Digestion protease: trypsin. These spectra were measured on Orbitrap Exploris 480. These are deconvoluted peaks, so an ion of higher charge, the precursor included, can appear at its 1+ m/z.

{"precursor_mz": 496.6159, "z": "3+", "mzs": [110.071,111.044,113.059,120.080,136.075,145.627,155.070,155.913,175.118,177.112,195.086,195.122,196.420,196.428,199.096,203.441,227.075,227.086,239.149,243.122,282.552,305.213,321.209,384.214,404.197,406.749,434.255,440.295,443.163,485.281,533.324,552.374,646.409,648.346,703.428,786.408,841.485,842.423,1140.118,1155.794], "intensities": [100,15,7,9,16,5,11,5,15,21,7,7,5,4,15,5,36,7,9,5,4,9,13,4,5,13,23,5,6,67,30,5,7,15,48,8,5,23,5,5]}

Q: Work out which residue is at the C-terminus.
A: Arginine, i.e. R.

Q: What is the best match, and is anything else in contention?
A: (+304.21)-EVLGHYPNVR
Probability: 0.99

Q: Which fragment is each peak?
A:
imm H: 110.071
imm Y: 136.075
y1: 175.118
int GH: 195.086
tag ion: 305.213
b1: 434.255
y4: 485.281
b2: 533.324
b3: 646.409
y5: 648.346
b4: 703.428
y7: 842.423

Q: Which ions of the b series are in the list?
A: b1, b2, b3 and b4.